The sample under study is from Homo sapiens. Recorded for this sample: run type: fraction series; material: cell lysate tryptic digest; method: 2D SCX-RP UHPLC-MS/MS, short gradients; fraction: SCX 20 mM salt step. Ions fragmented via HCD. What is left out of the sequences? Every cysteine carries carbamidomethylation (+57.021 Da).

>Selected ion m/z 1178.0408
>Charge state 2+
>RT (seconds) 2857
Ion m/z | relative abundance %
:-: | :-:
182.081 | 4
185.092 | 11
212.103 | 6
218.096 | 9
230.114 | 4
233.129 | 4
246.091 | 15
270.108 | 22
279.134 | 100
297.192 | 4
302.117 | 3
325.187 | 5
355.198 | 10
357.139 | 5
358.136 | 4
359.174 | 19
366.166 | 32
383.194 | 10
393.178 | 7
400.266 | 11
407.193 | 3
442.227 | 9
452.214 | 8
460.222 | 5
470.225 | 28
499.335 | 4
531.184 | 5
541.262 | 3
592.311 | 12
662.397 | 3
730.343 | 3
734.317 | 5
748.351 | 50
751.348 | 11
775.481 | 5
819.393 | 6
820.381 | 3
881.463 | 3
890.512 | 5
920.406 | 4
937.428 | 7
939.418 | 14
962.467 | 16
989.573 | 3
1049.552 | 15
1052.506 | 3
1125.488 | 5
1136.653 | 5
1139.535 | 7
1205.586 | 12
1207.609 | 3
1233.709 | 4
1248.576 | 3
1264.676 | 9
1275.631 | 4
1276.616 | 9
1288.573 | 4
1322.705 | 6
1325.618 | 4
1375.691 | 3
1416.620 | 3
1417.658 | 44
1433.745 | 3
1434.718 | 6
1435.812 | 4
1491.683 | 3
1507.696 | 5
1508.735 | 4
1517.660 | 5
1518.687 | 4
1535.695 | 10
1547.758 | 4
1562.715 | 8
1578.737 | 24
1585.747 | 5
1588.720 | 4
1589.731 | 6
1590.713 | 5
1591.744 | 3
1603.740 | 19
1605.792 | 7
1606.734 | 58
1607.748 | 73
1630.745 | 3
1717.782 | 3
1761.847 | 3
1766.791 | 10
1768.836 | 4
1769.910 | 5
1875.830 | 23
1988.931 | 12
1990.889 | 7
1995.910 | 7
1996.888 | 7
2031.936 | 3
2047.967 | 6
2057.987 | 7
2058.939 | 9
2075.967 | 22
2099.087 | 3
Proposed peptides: {"NMITQYWPDRETAPGDISPY at M+1": 0.90}
Chemical formula: C105H152N26O34S; Intensity explained: 69%; Cleavages seen: 13 of 19
Marked peaks:
182.081: y1
185.092: int. SP
212.103: int. TQ-H2O
218.096: a2
230.114: int. TQ
246.091: b2
270.108: int. PGD
279.134: y2
359.174: b3
366.166: y3
383.194: int. PGDI
393.178: int. TQY
460.222: b4
470.225: int. PGDIS
730.343: y7-H2O
734.317: b6-NH3
748.351: y7
751.348: b6
819.393: y8
920.406: b7-NH3
937.428: b7
939.418: y16-NH3^2
1205.586: y11
1288.573: b10-NH3
1417.658: y13
1507.696: a12
1535.695: b12
1578.737: a13
1588.720: b13-H2O
1589.731: b13-H2O iso1
1603.740: y14
1606.734: b13
1607.748: b13 iso1
1766.791: y15
1875.830: b16
1988.931: b17
1995.910: y17
2047.967: a18
2058.939: b18-NH3
2075.967: b18